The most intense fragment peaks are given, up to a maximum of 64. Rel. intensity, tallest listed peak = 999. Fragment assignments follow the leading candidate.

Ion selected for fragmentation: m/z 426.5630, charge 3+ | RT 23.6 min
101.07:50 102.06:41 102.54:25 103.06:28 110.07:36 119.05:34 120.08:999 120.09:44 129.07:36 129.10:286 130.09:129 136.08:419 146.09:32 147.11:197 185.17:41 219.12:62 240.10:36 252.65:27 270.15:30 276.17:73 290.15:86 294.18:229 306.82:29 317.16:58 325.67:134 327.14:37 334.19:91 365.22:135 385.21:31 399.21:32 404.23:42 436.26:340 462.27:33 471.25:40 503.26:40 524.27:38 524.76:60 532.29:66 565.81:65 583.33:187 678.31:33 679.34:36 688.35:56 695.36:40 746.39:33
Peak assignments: y1 = 147.11; y2 = 294.18; y3 = 365.22; y4 = 436.26; y5 = 583.33; y6 = 746.39; y9++ = 565.81; b2 = 276.17; b3 = 404.23; b4 = 532.29; b5 = 695.36; y1-H2O = 129.10; y1-NH3 = 130.09; int. FA = 219.12; int. FAA = 290.15; imm(Q) = 101.07; imm(F) = 120.08; imm(Y) = 136.08
Rank 1: FKQQYFAAFK (99%)
PTMs: none
Molecular formula: C64H88N14O14
Calculated monoisotopic mass: 1276.6604 Da
Mass error: +5.3 ppm
Matched intensity: 75%
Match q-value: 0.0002
From protein: Acetyl-coenzyme A synthetase (acs, A0A4P6HJB5)

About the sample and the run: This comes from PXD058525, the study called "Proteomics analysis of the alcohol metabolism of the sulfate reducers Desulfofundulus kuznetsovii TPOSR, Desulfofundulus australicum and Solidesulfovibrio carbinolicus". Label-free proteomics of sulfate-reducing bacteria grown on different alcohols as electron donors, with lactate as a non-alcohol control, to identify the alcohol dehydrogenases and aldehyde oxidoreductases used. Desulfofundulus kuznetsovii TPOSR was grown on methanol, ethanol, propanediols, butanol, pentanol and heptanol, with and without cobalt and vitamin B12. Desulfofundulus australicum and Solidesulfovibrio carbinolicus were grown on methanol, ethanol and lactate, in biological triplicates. Conditions of this sample: material: cells; genotype: wild type; treatment: electron donor: ethanol; dose: 20 mM; medium: sulfate basal medium with cobalt and vitamin B12; time: mid-exponential phase. Digestion: trypsin. Instrument used: Orbitrap Exploris 480. Fragmentation used: HCD.